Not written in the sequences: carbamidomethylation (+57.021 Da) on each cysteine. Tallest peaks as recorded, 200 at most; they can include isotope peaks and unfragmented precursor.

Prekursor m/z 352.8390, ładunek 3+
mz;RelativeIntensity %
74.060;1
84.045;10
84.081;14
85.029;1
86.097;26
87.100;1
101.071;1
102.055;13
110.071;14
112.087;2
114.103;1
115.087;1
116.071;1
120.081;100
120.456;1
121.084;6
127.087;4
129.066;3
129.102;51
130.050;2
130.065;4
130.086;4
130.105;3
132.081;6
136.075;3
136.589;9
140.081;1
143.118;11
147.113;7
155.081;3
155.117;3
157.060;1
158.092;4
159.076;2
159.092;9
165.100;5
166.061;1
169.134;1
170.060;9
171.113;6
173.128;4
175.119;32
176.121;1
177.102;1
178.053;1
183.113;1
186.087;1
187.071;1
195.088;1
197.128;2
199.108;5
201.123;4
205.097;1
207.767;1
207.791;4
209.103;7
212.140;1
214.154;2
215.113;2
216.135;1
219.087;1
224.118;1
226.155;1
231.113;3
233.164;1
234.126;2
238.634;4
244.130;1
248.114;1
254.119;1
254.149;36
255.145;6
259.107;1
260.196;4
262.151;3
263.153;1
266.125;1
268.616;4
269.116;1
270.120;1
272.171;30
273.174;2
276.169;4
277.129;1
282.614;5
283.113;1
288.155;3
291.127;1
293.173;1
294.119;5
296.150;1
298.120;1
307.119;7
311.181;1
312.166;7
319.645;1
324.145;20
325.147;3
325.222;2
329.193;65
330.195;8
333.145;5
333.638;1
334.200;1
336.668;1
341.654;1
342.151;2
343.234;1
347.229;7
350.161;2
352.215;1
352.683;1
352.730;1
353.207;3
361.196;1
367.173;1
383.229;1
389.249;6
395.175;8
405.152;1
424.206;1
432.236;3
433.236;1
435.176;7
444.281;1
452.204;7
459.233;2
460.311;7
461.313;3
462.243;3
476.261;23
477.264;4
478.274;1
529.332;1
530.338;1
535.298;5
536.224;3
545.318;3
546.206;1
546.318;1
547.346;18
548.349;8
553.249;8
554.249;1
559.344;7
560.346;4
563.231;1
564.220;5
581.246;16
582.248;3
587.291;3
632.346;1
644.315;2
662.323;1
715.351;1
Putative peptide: WHAGEFGPR, 0.99
Explained intensity: 52% | Backbone bonds with an ion: 7 of 8 | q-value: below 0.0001 | From protein: DUF3027 domain-containing protein (RAM_43555, A0A9R0P6D2)
Fragment matches: immonium F (120.081), y3 (329.193), y1 (175.119), y2 (272.171), y4 (476.261), b2 (324.145), b5 (581.246), immonium H (110.071), immonium E (102.055), immonium E-H2O (84.045), y2^2 (136.589), immonium W (159.092), y3 iso1 (330.195), a5 (553.249), y3-NH3 (312.166), int(HA) (209.103), b4 (452.204), y2-NH3 (255.145), immonium F iso1 (121.084), y3^2 (165.100), int(GP-CO) (127.087), y4^2 (238.634), y1-NH3 (158.092), y4 iso1 (477.264), int(AG) (129.066), b5 iso1 (582.248), y5-H2O (587.291), int(GP) (155.081), b2 iso1 (325.147), int(GE-CO) (159.076), y2 iso1 (273.174), y6-H2O (644.315), y4-NH3 (459.233), immonium R-NH3 (112.087), b5^2 (291.127), int(AG-CO) (101.071), int(FG) (205.097), a2 (296.150), a5 iso1 (554.249), b5-H2O (563.231), y1 iso1 (176.121), int(GE) (187.071), y3-H2O (311.181), int(FG-CO) (177.102), y6 (662.323), a4 (424.206), int(HAG) (266.125), y7-H2O (715.351)

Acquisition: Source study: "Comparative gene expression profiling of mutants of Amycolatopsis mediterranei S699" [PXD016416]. Sample source (organism): Amycolatopsis mediterranei S699. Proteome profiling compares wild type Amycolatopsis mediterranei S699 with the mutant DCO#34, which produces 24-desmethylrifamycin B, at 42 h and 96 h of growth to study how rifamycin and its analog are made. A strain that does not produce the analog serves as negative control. Proteins were cut into peptides with trypsin. The spectra were recorded on Q Exactive.